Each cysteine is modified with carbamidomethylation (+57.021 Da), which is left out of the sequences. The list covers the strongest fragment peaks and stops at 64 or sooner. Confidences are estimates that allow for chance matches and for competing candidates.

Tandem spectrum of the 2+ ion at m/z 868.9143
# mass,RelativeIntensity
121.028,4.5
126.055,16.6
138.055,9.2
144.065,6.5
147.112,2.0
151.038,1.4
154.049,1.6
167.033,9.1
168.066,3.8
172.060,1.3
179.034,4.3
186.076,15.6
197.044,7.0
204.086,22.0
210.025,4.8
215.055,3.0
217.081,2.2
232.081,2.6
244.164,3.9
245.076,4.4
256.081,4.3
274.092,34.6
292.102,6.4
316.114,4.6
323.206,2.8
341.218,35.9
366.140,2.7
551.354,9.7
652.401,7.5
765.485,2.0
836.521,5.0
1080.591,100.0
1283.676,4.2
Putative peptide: DEAIT(+656.23)PLPPK - probable, 90%
Modifications: O-linked sugar of composition HexNAc1Hex1NeuAc1 on T5; Theoretical neutral mass: 1735.8139 Da; Precursor mass error: +0.1 ppm; Intensity explained: 82%; Backbone bonds with an ion: 7 of 9; Protein's organism: Homo sapiens; Stretches of unproven order: D1-E2, P6-L7
Assignments: 147.112 y1, 244.164 y2, 341.218 y3, 551.354 y5, 652.401 y6, 765.485 y7, 836.521 y8, 245.076 b2, 316.114 b3, 323.206 y3-18, 217.081 a2, 138.055 HexNAc fragment, 144.065 HexNAc fragment, 168.066 HexNAc-2H2O, 186.076 HexNAc-H2O, 204.086 HexNAc, 274.092 NeuAc-H2O, 292.102 NeuAc, 366.140 HexHexNAc, 1080.591 Y0, 1283.676 Y1

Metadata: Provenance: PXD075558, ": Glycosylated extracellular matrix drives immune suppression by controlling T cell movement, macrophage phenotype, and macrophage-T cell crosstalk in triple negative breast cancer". Taxonomy: Homo sapiens. The enzyme used for digestion was trypsin. Spectra were acquired on Q Exactive.